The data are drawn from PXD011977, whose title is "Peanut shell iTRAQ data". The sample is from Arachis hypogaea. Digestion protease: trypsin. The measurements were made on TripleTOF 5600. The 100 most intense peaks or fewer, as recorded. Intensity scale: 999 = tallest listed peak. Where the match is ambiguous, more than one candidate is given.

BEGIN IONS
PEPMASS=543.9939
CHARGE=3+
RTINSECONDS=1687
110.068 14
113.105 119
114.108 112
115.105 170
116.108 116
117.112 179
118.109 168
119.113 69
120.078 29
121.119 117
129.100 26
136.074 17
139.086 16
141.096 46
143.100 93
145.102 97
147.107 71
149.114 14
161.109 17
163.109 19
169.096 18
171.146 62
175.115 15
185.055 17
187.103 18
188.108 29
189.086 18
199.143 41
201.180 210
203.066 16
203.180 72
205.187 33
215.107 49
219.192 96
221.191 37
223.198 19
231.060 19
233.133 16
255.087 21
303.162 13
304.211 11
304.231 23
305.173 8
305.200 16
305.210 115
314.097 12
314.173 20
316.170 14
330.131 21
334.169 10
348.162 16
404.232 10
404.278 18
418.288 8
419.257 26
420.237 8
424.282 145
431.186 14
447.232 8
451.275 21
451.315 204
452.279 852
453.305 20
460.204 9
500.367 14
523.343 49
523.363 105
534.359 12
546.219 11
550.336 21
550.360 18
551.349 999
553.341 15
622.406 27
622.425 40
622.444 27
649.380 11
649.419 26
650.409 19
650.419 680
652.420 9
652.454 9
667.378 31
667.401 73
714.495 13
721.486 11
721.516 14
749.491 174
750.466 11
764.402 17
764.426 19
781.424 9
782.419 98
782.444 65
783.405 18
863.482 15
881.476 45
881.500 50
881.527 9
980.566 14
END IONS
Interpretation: [+304.2054]-FVVVVDDTK[+304.2054] [99%]
Calculated monoisotopic mass: 1628.9599 Da | Precursor mass error: -0.0 ppm | Share of listed intensity explained: 69% | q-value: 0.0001 | Neutral mass: 1628.960 Da | Order not fixed by the main ion series: D7-T8
Fragment assignments:
- reporter ion, 113.105
- reporter ion, 114.108
- reporter ion, 115.105
- reporter ion, 116.108
- reporter ion, 117.112
- reporter ion, 118.109
- reporter ion, 119.113
- reporter ion, 121.119
- internal VV, 199.143
- internal DD-CO, 203.066
- internal DD, 231.060
- internal VVD, 314.173
- internal VDD, 330.131
- a1, 424.282
- y1, 451.315
- b1, 452.279
- a2, 523.363
- y2-H2O, 534.359
- b2, 551.349
- a3, 622.425
- y3-H2O, 649.380
- b3, 650.419
- y3, 667.401
- b4, 749.491
- y4-H2O, 764.402
- y4, 782.419
- y5-H2O, 863.482
- y5, 881.500
- y6, 980.566